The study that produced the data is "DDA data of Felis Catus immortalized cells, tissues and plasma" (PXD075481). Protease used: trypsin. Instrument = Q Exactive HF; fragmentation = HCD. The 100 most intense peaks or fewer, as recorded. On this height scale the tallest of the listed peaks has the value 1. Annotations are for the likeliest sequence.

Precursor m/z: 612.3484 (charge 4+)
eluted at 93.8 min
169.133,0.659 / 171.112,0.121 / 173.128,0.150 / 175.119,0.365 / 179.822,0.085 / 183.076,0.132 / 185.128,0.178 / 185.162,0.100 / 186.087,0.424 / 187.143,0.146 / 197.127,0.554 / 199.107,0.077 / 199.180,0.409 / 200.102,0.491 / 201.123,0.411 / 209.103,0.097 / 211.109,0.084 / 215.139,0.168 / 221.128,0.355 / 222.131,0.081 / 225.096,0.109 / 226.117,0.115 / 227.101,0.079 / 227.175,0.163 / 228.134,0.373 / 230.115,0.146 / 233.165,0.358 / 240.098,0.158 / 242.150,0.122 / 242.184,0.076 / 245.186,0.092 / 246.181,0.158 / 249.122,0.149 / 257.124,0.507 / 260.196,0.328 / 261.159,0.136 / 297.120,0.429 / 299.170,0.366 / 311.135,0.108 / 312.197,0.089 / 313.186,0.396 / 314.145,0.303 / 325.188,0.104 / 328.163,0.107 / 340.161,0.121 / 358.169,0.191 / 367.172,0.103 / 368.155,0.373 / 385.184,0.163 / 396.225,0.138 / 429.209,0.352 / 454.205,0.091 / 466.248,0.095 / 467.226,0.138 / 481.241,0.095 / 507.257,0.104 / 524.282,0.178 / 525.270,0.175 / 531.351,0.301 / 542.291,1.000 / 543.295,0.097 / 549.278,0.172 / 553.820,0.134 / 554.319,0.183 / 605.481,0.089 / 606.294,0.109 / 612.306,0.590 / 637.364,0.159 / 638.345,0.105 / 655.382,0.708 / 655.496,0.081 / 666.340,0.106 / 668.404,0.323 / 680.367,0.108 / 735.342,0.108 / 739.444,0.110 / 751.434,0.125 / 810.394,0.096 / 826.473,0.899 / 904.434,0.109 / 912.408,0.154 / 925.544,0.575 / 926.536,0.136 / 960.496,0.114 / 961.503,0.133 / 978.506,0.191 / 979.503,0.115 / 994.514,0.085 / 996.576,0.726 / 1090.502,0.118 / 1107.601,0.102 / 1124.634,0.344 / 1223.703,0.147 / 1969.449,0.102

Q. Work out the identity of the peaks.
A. y2+ +LK = 260.196, y3++ +I = 187.143, y5+ +AS = 531.351, y6+ +H = 668.404, y7+ +A = 739.444, y8+ +S = 826.473, y9+ +V = 925.544, y10+ +A = 996.576, y11+ +Q = 1124.634, y12+ +V = 1223.703, b2+ +IT = 215.139, b5+ +QQA = 542.291, b6+ +I = 655.382, y2-H2O+ = 242.184, y11-NH3+ = 1107.601, y11-H2O++ = 553.820, y11-NH3++ = 554.319, b2-H2O+ = 197.127, b3-H2O+ = 325.188, b5-H2O+ = 524.282, b5-NH3+ = 525.270, b6-H2O+ = 637.364, b6-NH3+ = 638.345, b7-NH3+ = 751.434, int(AAV) = 242.150, int(NAA) = 257.124, int(AVQ) = 299.170, int(QAI) = 313.186, int(AQN) = 314.145, int(QQA) = 328.163, int(TQQ-H2O) = 340.161, int(TQQ) = 358.169, int(SAHA) = 367.172, int(AQNA) = 385.184, int(TQQA) = 429.209, b5+ isotope = 543.295

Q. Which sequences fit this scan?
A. ITQQAIIAQNAAVQAVSAHASILK [99%]

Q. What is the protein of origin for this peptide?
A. MICOS complex subunit MIC60 (IMMT, A0ABI7VZU1), residues 233 to 256.

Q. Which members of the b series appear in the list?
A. b2, b5 and b6.

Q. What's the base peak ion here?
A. Peak m/z 542.291 -> b5+: the first 5 residues (ITQQA), charge 1+.